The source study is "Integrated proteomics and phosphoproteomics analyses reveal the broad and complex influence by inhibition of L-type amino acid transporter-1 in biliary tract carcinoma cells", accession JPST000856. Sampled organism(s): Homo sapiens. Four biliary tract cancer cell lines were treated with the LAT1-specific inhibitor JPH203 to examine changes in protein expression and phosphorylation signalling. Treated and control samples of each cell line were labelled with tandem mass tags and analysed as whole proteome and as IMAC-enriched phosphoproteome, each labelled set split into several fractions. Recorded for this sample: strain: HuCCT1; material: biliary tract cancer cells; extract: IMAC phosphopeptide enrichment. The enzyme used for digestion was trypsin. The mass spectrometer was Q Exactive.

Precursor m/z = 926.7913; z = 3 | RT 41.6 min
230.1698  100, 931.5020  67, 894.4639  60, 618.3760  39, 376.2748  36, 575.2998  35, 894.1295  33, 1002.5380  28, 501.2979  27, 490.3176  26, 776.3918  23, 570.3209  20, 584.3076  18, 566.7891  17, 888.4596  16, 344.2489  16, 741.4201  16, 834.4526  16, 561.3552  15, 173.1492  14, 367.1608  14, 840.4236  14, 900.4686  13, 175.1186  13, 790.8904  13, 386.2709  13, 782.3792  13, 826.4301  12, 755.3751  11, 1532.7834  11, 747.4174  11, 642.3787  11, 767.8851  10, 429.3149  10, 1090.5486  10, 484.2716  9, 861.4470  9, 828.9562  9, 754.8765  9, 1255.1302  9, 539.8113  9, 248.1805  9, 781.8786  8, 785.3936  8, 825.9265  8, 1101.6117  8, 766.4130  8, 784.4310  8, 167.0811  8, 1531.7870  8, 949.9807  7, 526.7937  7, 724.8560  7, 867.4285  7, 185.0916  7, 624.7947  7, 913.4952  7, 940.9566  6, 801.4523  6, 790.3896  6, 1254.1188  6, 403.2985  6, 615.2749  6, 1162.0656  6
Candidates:
#1 (tmt)-RDSGRPPGDSS(ph)GQAVAPSEGANK(tmt), 60%
#2 (tmt)-RDSGRPPGDS(ph)SGQAVAPSEGANK(tmt), 35%
Positional isomers that this scan does not fully resolve.
Observed mass: 2777.352 Da
Marked peaks, taking the likeliest candidate:
167.0811  int(PS-H2O)
185.0916  int(PS)
230.1698  cleaved tag
367.1608  int(PPGD)
376.2748  y(1)
386.2709  b(1)
484.2716  b(2)-NH3
490.3176  y(2)
501.2979  b(2)
526.7937  b(8)++
561.3552  y(3)
570.3209  b(3)-H2O
575.2998  b(9)-H2O++
584.3076  b(9)++
618.3760  y(4)
747.4174  y(5)
754.8765  b(13)-H3PO4++
755.3751  b(13)-H3PO4++ isotope
784.4310  b(5)-NH3
790.3896  b(14)-H3PO4++
801.4523  b(5)
834.4526  y(6)
894.1295  precursor-H3PO4+++
894.4639  precursor-H3PO4+++ isotope
913.4952  y(7)-H2O
931.5020  y(7)
1002.5380  y(8)
1090.5486  y(21)-H3PO4++
1101.6117  y(9)